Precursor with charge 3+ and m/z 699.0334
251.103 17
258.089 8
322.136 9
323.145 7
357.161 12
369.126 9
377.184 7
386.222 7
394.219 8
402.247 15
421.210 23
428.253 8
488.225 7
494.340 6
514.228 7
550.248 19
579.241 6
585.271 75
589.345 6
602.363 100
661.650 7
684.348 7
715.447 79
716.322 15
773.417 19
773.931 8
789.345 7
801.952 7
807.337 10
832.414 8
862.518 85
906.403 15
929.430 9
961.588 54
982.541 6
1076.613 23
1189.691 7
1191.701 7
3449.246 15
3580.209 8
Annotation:
602.363 y5
862.518 y7
715.447 y6
585.271 internal-PC[Carbamidomethyl]VLD
961.588 y8
1076.613 y9
421.210 b4
773.417 y13^2+
550.248 b5
251.103 b2
906.403 b8
402.247 y3
357.161 internal-PC[Carbamidomethyl]V
807.337 b7
322.136 b3
258.089 internal-PC[Carbamidomethyl]
428.253 internal-LSLN
1189.691 y10
Interpretation: SYAVEPC[Carbamidomethyl]VLDVFLSLNIR (confidence 0.65); or SYAVEPC[Carbamidomethyl]VLDVFISLNIR (confidence 0.35)

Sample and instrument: Species of origin: Adineta vaga. Experimental condition: material: whole animal soluble protein extract. Enzymatic digestion was performed using trypsin. Note that the instrument was timsTOF Pro.